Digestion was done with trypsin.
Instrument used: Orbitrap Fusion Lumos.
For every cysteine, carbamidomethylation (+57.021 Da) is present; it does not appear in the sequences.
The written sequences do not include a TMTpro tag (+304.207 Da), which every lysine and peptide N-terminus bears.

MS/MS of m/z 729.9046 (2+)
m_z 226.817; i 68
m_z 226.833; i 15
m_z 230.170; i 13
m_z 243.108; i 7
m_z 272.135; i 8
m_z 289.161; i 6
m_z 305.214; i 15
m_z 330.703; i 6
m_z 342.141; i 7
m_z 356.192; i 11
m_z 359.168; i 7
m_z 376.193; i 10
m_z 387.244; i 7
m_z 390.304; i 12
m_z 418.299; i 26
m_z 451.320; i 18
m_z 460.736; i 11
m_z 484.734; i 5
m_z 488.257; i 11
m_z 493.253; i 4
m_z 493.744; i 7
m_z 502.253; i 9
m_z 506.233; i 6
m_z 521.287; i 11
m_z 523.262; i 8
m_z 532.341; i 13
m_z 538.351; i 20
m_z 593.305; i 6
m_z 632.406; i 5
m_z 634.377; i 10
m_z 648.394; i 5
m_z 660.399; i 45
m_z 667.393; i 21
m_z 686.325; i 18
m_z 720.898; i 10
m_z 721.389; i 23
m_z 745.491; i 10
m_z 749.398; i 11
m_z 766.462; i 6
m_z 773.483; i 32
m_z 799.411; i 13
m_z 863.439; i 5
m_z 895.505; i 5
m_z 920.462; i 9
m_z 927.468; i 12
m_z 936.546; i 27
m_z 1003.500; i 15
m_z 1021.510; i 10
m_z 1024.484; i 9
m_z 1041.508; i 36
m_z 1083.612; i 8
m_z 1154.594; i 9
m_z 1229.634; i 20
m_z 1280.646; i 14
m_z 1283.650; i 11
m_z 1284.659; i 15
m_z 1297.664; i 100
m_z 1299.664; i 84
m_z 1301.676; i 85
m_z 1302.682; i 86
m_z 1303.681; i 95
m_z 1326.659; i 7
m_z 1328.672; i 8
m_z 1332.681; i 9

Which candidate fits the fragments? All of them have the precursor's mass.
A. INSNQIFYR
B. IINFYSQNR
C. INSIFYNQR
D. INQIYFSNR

D, which is INQIYFSNR. b and y ions matched in the spectrum: 4 for A, 3 for B, 4 for C and 13 for D.

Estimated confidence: very strong, 99%
Ion assignments: 289.161 [y2], 376.193 [y3], 523.262 [y4], 686.325 [y5], 799.411 [y6], 927.468 [y7], 1041.508 [y8], 418.299 [b1], 532.341 [b2], 660.399 [b3], 773.483 [b4], 936.546 [b5], 1083.612 [b6], 272.135 [y2-NH3], 359.168 [y3-NH3], 506.233 [y4-NH3], 1024.484 [y8-NH3], 390.304 [a1], 632.406 [a3], 745.491 [a4], 720.898 [parent-H2O 2+], 721.389 [parent-NH3 2+], 356.192 [int NQI], 305.214 [cleaved tag]